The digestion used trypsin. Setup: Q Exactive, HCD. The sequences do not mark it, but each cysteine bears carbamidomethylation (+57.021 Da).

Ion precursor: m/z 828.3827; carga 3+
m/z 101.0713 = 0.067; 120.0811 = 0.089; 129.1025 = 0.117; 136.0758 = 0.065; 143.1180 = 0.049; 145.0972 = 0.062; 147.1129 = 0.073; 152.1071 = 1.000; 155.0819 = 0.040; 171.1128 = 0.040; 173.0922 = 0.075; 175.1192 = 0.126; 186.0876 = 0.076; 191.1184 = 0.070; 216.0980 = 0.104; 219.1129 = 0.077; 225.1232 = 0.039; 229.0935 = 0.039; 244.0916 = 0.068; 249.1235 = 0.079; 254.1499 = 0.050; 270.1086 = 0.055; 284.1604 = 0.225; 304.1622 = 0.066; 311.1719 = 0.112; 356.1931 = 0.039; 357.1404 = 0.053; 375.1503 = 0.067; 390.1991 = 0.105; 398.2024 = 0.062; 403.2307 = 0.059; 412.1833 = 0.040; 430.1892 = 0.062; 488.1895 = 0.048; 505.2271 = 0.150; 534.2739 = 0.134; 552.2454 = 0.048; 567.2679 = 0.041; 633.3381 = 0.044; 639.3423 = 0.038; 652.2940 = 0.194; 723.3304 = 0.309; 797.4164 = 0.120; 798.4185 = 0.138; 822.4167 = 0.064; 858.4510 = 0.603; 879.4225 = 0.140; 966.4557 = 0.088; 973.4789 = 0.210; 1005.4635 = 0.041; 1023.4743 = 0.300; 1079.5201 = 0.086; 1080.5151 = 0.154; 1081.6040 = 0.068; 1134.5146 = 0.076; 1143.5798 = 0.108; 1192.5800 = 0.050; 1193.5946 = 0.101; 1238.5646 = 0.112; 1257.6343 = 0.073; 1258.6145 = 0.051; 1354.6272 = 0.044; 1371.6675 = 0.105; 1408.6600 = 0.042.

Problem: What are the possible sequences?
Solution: ATDSMTSQGK(+68.03)GLSQGSGVAFDNEK
ID confidence: 0.90

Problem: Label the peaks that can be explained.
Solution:
- 147.1129: y1
- 390.1991: y3
- 505.2271: y4
- 652.2940: y5
- 723.3304: y6
- 879.4225: y8
- 966.4557: y9
- 1023.4743: y10
- 1238.5646: y12
- 1408.6600: y14
- 173.0922: b2
- 375.1503: b4
- 129.1025: y1-H2O
- 1005.4635: y10-H2O
- 1134.5146: y11-NH3
- 567.2679: y11-H2O++
- 155.0819: b2-H2O
- 270.1086: b3-H2O
- 357.1404: b4-H2O
- 145.0972: a2
- 311.1719: int(GK(+68.03)G)
- 101.0713: imm(Q)
- 120.0811: imm(F)

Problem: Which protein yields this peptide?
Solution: Maltoporin (lamB, Q8X5W7), residues 260 to 283.